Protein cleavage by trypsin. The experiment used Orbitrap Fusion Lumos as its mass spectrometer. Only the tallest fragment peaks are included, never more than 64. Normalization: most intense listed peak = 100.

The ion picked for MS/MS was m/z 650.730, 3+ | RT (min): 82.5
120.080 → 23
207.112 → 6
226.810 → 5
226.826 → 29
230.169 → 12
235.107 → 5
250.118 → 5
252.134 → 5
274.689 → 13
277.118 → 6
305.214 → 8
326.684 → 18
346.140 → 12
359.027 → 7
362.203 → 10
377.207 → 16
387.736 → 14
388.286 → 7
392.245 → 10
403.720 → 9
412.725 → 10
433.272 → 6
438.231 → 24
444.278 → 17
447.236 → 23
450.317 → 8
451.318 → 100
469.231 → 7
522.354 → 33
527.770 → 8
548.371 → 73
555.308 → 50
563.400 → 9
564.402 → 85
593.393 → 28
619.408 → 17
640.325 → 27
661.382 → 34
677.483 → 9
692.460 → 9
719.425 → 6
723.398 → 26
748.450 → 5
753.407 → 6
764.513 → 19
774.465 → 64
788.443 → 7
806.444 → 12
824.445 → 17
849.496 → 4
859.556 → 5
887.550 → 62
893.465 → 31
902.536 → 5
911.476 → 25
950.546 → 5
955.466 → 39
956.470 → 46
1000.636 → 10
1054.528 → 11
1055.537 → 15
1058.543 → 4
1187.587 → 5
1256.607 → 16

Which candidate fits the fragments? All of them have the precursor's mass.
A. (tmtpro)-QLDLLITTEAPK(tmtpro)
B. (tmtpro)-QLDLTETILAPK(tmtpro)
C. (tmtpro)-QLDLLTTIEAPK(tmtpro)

(tmtpro)-QLDLLITTEAPK(tmtpro) (A).

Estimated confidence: 0.99
Fragment annotation:
274.689,y2 2+
305.214,intact tag
433.272,b1
451.318,y1
548.371,y2
619.408,y3
661.382,b3
748.450,y4
774.465,b4
849.496,y5
859.556,a5
887.550,b5
950.546,y6
1000.636,b6
Probable second peptide in the scan: (tmtpro)-GYDLSDVMAVAAK(tmtpro) [z=3] - y2 522.354, y3 593.393, b3 640.325, y4 692.460, b4 753.407, b6 955.466, b7 1054.528, b9 1256.607